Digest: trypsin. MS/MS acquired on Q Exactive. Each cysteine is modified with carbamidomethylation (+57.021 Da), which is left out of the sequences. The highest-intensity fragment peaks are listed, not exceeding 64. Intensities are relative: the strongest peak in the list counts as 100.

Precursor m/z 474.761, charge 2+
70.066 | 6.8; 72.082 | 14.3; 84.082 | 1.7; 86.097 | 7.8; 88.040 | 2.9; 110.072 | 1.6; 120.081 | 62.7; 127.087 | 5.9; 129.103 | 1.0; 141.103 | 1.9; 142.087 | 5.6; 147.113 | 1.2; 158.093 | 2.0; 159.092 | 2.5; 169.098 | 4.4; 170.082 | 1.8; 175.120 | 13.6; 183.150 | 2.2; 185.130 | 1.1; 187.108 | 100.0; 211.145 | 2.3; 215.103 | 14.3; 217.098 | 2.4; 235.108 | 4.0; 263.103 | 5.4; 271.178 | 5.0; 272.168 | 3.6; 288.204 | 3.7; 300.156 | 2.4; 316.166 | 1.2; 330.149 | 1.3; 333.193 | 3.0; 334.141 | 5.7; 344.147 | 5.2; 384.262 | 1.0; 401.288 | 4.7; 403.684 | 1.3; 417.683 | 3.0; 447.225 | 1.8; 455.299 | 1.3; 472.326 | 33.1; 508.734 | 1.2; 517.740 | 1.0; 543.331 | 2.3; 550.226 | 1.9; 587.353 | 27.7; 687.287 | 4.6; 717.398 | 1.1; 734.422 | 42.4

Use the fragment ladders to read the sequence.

Precursor record: m/z 474.761 | charge 2+ | neutral mass 947.507 Da.

y-ion series, C-terminus onward, starting at 19.018 (water plus a proton):
y1 175.120: +156.102 = R
y2 288.204: +113.084 = L/I
y3 401.288: +113.084 = L/I
y4 472.326: +71.038 = A
y5 587.353: +115.027 = D
y6 734.422: +147.069 = F
From the final y ion to the whole peptide (MH+): 214.09 = possibly D + V (order not shown)

That gives (214.09 Da)FDALLR; these steps do not settle the rest. I and L are not distinguished.

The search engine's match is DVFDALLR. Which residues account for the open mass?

DV accounts for the 214.09 gap (calc. 214.095).
The whole peptide comes to 947.508 Da, against 947.507 measured.

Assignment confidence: 99%
Matched peaks:
72.082  immonium V
86.097  immonium L/I
88.040  a1
120.081  immonium F
158.093  y1-NH3
175.120  y1
185.130  int. AL
187.108  a2
215.103  b2
235.108  int. FD-CO
263.103  int. FD
271.178  y2-NH3
288.204  y2
300.156  int. DAL
334.141  int. FDA
384.262  y3-NH3
401.288  y3
447.225  int. FDAL
455.299  y4-NH3
472.326  y4
587.353  y5
717.398  y6-NH3
734.422  y6